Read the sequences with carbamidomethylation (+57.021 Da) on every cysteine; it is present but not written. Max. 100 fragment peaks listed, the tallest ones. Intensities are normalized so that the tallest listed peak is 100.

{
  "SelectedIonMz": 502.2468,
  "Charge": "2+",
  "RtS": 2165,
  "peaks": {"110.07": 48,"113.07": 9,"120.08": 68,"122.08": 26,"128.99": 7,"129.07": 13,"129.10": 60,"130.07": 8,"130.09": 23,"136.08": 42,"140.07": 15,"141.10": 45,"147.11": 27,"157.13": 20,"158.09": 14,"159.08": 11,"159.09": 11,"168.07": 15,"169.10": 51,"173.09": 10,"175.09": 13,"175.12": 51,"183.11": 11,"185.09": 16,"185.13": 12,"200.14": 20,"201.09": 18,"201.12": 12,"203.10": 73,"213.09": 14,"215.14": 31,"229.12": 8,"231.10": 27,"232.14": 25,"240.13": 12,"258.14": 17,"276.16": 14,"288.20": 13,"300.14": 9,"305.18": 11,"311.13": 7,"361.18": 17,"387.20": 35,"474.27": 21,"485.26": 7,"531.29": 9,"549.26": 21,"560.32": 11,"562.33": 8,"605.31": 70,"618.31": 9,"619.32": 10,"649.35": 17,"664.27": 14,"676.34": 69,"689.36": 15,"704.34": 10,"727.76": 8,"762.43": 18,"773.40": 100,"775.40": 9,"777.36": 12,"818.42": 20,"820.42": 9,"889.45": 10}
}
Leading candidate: TEPAMLEGR (0.99)
Mods: none
Matched intensity: 36%
Bonds covered: 7 of 8
Protein match: N-acyl-D-amino-acid deacylase (Rmet_5093, Q1LD24)
Location: 304-312
Residues whose order the peaks leave open: T1-E2
Annotation:
m/z 158.09: y1-17
m/z 175.12: y1
m/z 203.10: a2
m/z 213.09: b2-18
m/z 231.10: b2
m/z 232.14: y2
m/z 300.14: internal PAM
m/z 361.18: y3
m/z 387.20: y7^2
m/z 474.27: y4
m/z 605.31: y5
m/z 676.34: y6
m/z 773.40: y7

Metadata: The analysed material came from Cupriavidus metallidurans CH34. The sample: medium: Tris-buffered mineral salt medium with sodium gluconate. The digesting enzyme was trypsin. Instrument: Orbitrap Exploris 480; fragmentation: HCD.